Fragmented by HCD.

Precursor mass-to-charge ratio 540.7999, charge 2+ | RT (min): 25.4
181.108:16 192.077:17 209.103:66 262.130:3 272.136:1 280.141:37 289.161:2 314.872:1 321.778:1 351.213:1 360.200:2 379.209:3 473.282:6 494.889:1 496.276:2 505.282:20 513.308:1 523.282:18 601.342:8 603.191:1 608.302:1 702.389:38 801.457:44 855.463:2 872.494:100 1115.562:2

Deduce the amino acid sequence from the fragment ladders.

The precursor is at m/z 540.7999, its charge is 2+, and its neutral mass is 1079.585 Da.

y ions read from the C-terminal end; the starting point is water plus a proton (19.018):
y2 289.161: +270.143 = a mass that would fit N + R
y3 360.200: +71.039 = A
y4 473.282: +113.082 = L/I
y5 601.342: +128.060 = Q
y6 702.389: +101.047 = T
y7 801.457: +99.068 = V
y8 872.494: +71.037 = A
Last y -> MH+ (whole peptide): 208.10 = a mass that would fit A + H

b ladder (N-terminus first), start = proton (1.007):
b2 209.103: +208.096 = a mass that would fit A + H
b3 280.141: +71.038 = A
b4 379.209: +99.068 = V

Together the steps give [gap 208.096]AVTQLA[gap 270.143], with each open stretch written as its mass. I and L are not distinguished.

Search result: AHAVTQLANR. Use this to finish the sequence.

AH accounts for the 208.096 gap (calc. 208.096).
NR accounts for the 270.143 gap (calc. 270.144).
Total: 1079.584 Da calculated, 1079.585 Da from the precursor.

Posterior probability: 99%
Labelled peaks:
- 872.494: y8
- 209.103: b2
- 801.457: y7
- 702.389: y6
- 280.141: b3
- 505.282: y9 2+
- 181.108: a2
- 601.342: y5
- 473.282: y4
- 262.130: b3-H2O
- 379.209: b4
- 360.200: y3
- 496.276: y9-H2O 2+
- 289.161: y2
- 855.463: y8-NH3
- 351.213: a4
- 272.136: y2-NH3